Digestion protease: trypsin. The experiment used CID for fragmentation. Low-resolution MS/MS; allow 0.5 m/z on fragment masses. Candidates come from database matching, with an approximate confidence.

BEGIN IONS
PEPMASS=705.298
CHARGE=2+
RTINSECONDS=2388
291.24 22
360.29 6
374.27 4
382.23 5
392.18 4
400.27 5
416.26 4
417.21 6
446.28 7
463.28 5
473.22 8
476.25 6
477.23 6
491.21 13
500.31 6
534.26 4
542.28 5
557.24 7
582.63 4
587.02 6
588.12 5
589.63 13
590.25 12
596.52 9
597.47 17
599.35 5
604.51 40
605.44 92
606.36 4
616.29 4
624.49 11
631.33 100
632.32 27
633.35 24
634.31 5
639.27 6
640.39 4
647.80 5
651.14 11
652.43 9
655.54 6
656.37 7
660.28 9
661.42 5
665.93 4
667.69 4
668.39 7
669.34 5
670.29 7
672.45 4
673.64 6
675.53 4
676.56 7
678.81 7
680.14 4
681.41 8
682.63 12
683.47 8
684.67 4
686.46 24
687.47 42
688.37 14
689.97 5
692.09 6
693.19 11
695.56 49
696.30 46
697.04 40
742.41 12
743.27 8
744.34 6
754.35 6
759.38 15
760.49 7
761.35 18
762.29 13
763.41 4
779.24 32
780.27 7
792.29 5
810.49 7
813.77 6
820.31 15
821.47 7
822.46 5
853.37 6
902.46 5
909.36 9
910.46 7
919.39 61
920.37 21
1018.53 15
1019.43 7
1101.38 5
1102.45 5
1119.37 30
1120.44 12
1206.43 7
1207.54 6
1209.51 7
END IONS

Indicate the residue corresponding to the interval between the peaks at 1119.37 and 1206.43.
Observed 87.06, residue mass 87.03, matched to serine (S).

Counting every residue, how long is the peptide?
13 amino acid residues.

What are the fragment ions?
291.24: y3 +SGK
477.23: y4 +W
534.26: y5 +G
631.33: y6 +P
759.38: y7 +Q
919.39: y8 +C[+57.0215]
1018.53: y9 +V
590.25: y10++ +C[+57.0215]
392.18: b4
491.21: b5 +V
651.14: b6 +C[+57.0215]
779.24: b7 +Q
1119.37: b10 +PGW
1206.43: b11 +S
742.41: y7-NH3
902.46: y8-NH3
624.49: y11-H2O++
473.22: b5-H2O
761.35: b7-H2O
1101.38: b10-H2O
1102.45: b10-NH3
463.28: a5
696.30: precursor-H2O++
632.32: y6 M+1
760.49: y7 M+1
780.27: b7 M+1
920.37: y8 M+1
1019.43: y9 M+1
1120.44: b10 M+1
1207.54: b11 M+1

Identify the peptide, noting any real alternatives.
SGSC[+57.0215]VC[+57.0215]QPGWSGK
Match probability: 99%

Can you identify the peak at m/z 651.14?
The peak at m/z 651.14 is assigned to b6, which represents the first 6 residues (SGSCVC), charge 1+.

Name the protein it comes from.
Deleted in malignant brain tumors 1 protein (A0A8W8NNA0), residues 2494 to 2506.

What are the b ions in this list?
b4, b5, b6, b7, b10 and b11.